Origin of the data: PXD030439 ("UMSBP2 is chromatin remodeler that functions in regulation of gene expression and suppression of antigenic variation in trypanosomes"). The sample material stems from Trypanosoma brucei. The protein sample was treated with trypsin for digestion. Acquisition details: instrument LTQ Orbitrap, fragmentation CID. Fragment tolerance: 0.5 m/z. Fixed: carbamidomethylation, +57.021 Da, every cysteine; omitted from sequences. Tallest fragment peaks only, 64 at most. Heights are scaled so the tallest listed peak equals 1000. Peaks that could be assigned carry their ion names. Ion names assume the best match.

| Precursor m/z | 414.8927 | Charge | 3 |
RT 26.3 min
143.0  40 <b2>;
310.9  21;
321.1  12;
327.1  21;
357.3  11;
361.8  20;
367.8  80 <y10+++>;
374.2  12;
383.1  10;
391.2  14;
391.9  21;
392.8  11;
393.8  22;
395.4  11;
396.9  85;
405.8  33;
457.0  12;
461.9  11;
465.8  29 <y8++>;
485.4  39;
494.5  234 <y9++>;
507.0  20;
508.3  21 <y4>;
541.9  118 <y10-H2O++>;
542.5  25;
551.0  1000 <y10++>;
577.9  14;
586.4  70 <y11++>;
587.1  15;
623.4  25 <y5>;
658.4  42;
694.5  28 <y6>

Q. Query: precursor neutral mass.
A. 1241.656 Da, which is the difference m/z − 1.00728 multiplied by 3.

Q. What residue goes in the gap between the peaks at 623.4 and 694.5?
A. Measured gap 71.1 versus residue mass 71.0: a match to alanine (A).

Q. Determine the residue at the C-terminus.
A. R, that is, arginine.

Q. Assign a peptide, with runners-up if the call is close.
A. AAIGHVADSFVR (confidence 0.99)

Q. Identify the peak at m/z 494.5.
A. m/z 494.5 is y9++: the last 9 residues (GHVADSFVR), charge 2+.

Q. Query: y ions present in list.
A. y4, y5, y6, y8, y9, y10 and y11.